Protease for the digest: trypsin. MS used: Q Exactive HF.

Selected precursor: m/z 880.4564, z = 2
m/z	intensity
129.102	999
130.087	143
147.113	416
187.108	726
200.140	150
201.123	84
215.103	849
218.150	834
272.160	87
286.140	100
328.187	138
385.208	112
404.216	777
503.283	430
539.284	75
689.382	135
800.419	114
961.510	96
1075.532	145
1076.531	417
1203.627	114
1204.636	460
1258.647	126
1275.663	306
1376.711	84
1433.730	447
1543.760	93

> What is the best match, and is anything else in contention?
1. DVLGTAKDEAASVVGEAK (confidence 99%)

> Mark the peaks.
147.113	y(1)
218.150	y(2)
404.216	y(4)
503.283	y(5)
689.382	y(7)
1075.532	y(11)
1203.627	y(12)
215.103	b(2)
328.187	b(3)
385.208	b(4)
800.419	b(8)
129.102	y(1)-18
130.087	y(1)-17
200.140	y(2)-18
201.123	y(2)-17
539.284	b(6)-18
187.108	a(2)
272.160	internal LGT
286.140	internal VGE